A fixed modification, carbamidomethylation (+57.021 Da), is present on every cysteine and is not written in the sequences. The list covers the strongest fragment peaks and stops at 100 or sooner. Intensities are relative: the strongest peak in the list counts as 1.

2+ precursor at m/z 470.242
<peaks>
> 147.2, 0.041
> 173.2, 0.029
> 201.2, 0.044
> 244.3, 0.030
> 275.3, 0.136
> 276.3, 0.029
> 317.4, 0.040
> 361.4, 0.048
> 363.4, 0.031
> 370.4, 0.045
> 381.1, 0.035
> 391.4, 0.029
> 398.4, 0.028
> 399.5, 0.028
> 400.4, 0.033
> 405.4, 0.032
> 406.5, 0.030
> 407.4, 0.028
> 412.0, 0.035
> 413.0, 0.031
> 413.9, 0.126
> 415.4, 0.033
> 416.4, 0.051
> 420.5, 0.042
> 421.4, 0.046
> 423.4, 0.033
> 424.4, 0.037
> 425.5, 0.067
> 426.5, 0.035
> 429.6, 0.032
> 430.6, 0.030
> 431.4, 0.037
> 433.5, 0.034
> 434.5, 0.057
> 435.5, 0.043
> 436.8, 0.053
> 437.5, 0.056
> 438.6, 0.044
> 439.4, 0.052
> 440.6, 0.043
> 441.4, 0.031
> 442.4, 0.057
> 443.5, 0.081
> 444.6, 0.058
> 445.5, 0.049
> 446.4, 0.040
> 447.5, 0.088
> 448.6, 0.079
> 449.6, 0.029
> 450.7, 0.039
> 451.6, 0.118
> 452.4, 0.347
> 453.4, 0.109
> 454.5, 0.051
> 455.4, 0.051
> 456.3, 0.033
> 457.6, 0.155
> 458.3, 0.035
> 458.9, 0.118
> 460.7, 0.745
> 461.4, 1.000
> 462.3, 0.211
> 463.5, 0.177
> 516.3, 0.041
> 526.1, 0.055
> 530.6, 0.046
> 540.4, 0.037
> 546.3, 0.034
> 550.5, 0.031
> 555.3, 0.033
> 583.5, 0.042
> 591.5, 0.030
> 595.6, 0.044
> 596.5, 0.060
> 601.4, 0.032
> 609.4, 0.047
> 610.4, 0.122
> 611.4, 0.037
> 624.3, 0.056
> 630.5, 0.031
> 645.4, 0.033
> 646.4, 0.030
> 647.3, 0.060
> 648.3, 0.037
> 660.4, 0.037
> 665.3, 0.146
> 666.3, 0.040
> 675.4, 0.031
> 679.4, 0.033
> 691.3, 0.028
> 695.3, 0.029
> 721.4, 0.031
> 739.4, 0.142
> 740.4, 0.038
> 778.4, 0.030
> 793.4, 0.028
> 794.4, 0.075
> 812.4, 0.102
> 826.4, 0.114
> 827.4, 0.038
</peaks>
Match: ISEGYDKK (prob. 98%)
Elemental formula: C41H66N10O15; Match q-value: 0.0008; Measured neutral mass: 938.469 Da
Fragment ions:
mz,ion
147.2,y1
173.2,a2
201.2,b2
275.3,y2
413.9,y7²⁺
461.4,p-H2O²⁺
610.4,y5
611.4,y5 13C
647.3,b6-H2O
665.3,b6
666.3,b6 13C
721.4,y6-H2O
739.4,y6
740.4,y6 13C
793.4,b7
826.4,y7
827.4,y7 13C

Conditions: The sample was obtained from Magallana gigas. Sample conditions: material: gill mitochondria; extract: phosphoprotein-enriched mitochondrial proteins. enzyme=trypsin. MS2 resolution: low (0.5 m/z tolerance).